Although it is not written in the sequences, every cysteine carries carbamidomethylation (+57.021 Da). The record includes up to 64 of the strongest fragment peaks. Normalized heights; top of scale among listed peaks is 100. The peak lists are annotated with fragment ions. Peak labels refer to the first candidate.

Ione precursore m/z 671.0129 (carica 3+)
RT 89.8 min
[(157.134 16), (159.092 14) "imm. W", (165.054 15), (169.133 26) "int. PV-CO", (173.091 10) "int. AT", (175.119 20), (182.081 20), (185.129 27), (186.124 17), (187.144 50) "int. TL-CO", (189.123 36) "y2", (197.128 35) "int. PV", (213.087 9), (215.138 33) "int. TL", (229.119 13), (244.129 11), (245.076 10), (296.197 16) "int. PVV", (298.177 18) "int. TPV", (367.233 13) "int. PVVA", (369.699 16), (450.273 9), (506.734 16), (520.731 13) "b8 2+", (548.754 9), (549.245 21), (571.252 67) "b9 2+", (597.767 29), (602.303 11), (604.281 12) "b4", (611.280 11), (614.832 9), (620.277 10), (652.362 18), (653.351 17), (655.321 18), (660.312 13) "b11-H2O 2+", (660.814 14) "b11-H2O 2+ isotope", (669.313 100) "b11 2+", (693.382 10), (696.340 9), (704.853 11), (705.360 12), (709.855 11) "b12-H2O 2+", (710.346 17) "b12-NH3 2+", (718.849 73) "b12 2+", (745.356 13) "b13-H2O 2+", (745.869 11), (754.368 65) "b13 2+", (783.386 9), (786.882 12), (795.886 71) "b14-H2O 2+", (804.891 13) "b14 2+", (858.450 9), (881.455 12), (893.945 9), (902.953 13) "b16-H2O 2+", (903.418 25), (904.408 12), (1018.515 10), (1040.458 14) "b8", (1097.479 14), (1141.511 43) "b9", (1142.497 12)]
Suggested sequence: RW(+3.99)EQPSDHTPVVATLTLG (35%)
Measured neutral mass: 2010.017 Da

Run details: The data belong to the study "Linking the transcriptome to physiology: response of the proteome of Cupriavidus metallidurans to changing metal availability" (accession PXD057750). The sample was sourced from Cupriavidus metallidurans CH34. The proteins had been digested by trypsin. Peptides were fragmented with HCD and the spectra were recorded on Orbitrap Exploris 480.